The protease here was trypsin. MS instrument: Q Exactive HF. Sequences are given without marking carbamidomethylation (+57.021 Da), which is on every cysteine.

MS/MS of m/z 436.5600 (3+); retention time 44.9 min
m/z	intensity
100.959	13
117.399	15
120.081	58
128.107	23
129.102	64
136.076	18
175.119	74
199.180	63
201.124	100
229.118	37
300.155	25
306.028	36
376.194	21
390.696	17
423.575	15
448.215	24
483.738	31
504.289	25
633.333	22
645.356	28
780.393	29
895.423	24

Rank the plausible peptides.
IDLADFEKNSR (confidence 99%)

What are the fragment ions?
120.081: immonium F | 175.119: y(1) | 201.124: a(2) | 229.118: b(2) | 300.155: internal DLA | 376.194: y(3) | 390.696: y(6)++ | 448.215: y(7)++ | 483.738: y(8)++ | 504.289: y(4) | 633.333: y(5) | 780.393: y(6) | 895.423: y(7)

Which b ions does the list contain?
b2.

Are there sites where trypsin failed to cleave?
Missed after K8; count 1.

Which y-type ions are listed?
y1, y3, y4, y5, y6, y7 and y8.

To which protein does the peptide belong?
Fibrinogen-like protein 1 (FGL1, Q08830), residues 174 to 184.